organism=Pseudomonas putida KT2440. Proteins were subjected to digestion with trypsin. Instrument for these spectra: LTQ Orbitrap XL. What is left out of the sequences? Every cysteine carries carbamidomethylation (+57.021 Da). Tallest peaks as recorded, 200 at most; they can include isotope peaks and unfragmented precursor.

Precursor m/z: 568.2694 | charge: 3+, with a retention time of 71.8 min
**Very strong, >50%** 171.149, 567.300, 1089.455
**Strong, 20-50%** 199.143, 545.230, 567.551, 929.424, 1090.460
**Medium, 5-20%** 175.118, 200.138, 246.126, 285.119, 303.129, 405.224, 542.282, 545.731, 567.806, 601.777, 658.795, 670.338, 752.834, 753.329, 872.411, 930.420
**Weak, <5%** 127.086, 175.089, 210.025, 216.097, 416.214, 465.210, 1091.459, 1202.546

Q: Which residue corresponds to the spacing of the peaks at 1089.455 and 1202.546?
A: The spacing comes out at 113.091. That corresponds to leucine or isoleucine (L/I), residue mass 113.084.

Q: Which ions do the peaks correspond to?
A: {"171.149": "a2", "175.118": "y1", "199.143": "b2", "216.097": "internal TN", "285.119": "internal STN-H2O", "303.129": "internal STN", "405.224": "y3", "416.214": "internal STNI", "465.210": "y8++", "542.282": "y4", "545.230": "y9++", "545.731": "y9++ M+1", "601.777": "y10++", "658.795": "y11++", "670.338": "y5", "752.834": "y13++", "753.329": "y13++ M+1", "872.411": "y7", "929.424": "y8", "930.420": "y8 M+1", "1089.455": "y9", "1090.460": "y9 M+1", "1091.459": "y9 M+2", "1202.546": "y10"}

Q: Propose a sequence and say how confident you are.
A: VVSTNICGSDQHMVR
Certainty: secure

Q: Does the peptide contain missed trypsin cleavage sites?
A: No site was missed.